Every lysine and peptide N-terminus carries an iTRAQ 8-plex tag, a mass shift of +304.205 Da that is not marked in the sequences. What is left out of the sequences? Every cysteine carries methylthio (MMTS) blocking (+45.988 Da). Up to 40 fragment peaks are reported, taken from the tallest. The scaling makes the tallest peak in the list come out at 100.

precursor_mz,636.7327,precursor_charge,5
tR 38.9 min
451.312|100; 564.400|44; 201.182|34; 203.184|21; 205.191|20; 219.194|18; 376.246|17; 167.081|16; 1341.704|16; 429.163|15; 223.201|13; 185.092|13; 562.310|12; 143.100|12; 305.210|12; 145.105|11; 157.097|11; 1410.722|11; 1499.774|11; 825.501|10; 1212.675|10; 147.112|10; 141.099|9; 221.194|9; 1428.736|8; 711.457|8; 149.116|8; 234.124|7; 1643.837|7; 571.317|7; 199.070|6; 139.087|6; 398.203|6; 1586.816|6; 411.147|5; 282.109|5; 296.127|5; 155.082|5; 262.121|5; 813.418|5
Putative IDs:
* AGEARPGPTAESASGPSEDPSVNFLK [0.99]
Elemental formula: C123[13C]14H219N37[15N]2O47 | Calculated mass: 3178.6356 Da | Precursor mass error: -2.7 ppm | Species: Homo sapiens | Residues whose order the peaks leave open: G2-E3, A4-T9, P16-V22
Peaks accounted for: 155.082: internal-PG, 157.097: internal-PS-CO, 167.081: internal-PS-H2O, 185.092: internal-PS, 305.210: cleaved tag, 376.246: b1, 398.203: internal-PSVN, 429.163: internal-PSED, 451.312: y1, 562.310: b3, 564.400: y2, 571.317: b9^2, 711.457: y3, 813.418: b15-H2O^2, 825.501: y4, 1212.675: b10, 1341.704: b11, 1410.722: b12-H2O, 1428.736: b12, 1499.774: b13, 1586.816: b14, 1643.837: b15

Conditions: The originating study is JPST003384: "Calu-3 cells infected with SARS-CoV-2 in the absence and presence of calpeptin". Material from Homo sapiens was analysed. Recorded for this sample: strain: Calu-3; material: cells. Peptides were generated by digestion with trypsin. The data come from TripleTOF 5600.